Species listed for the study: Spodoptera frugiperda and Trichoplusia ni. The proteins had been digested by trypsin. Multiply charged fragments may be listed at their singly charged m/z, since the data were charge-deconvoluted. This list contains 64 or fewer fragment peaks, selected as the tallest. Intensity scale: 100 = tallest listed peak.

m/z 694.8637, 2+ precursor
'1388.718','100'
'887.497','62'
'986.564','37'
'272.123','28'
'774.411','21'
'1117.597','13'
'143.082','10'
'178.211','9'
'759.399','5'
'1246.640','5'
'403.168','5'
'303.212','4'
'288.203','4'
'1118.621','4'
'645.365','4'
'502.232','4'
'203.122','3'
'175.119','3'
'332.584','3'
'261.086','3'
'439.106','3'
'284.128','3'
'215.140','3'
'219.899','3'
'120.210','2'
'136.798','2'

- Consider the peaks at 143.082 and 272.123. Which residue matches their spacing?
  Measured gap 129.041 versus residue mass 129.043: a match to glutamate (E).

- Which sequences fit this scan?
  - AAEMVLENVERK, 99%

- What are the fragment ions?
  m/z 143.082: b2
m/z 272.123: b3
m/z 303.212: y2
m/z 403.168: b4
m/z 502.232: b5
m/z 645.365: y5
m/z 774.411: y6
m/z 887.497: y7
m/z 986.564: y8
m/z 1117.597: y9
m/z 1246.640: y10
m/z 1388.718: precursor

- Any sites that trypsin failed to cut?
  Missed after R11; count 1.

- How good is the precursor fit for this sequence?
  That is an error of -0.1 ppm, since the calculated m/z is 694.8638.

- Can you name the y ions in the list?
  y2, y5, y6, y7, y8, y9 and y10.